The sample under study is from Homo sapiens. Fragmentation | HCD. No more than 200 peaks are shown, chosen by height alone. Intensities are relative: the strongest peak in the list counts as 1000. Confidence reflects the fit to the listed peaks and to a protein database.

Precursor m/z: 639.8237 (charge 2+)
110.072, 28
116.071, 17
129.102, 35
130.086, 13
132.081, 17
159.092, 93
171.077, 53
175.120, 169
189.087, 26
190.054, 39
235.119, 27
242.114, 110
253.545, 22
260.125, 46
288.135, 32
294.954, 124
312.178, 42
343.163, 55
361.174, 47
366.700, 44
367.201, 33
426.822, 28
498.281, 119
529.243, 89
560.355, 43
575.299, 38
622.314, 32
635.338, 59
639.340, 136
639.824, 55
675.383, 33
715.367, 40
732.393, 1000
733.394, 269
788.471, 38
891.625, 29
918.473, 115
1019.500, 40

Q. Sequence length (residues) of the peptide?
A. 11 residues long.

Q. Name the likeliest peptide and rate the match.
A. TSATWPHSVHR, probability 99%

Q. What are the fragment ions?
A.
ion	m/z
y6	732.39
y6 isotope	733.39
y1	175.12
y4	498.28
y7	918.47
b3-H2O	242.11
immonium W	159.09
b5-H2O	529.24
y5	635.34
b4-H2O	343.16
p^2+	639.82
b2-H2O	171.08
b4	361.17
b3	260.13
y6^2+	366.70
y2	312.18
y6-NH3	715.37
y6^2+ isotope	367.20
int. TW	288.14
immonium H	110.07
int. PH	235.12
b2	189.09

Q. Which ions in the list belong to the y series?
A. y1, y2, y4, y5, y6 and y7.